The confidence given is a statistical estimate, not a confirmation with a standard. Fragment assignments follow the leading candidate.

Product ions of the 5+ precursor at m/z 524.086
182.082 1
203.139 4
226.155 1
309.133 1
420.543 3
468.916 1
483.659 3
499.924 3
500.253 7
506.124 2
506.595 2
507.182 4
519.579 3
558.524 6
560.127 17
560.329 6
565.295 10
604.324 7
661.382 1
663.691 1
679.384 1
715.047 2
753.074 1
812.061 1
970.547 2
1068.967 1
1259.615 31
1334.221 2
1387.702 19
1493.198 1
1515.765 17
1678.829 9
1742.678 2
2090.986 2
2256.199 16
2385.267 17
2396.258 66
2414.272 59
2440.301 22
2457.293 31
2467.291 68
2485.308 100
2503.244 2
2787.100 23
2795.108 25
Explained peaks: 203.139 -> y2, 420.543 -> b9³⁺, 565.295 -> b4, 715.047 -> b16³⁺, 1259.615 -> b9, 1387.702 -> b10, 1515.765 -> b11, 1678.829 -> b12, 2256.199 -> b17, 2396.258 -> b19-H2O, 2414.272 -> b19, 2467.291 -> b20-H2O, 2485.308 -> b20
Call: HRRDQKWHDKQYKKAHLGTAL
Reliability: highly likely
Runners-up: none in contention
Mods: none
Molecular formula: C116H182N40O30
Monoisotopic mass: 2615.3946 Da
Share of listed intensity explained: 67%
Bond coverage: 9 of 20
Protein match: Small ribosomal subunit protein uS12 (RPS23, P62266)
Measured neutral mass: 2615.394 Da
Order not shown by the fragments: H1-D4, Q5-D9, K13-H16, G18-T19

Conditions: Organism of origin: Homo sapiens. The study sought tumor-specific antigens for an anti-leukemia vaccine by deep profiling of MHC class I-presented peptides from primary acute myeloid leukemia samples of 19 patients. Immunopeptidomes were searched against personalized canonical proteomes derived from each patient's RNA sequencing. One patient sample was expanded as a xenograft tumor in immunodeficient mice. Conditions of this sample: material: leukemic blasts; clinical group: acute myeloid leukemia; extract: MHC class I peptides. The samples were not digested with a protease. Data acquired on Q Exactive HF.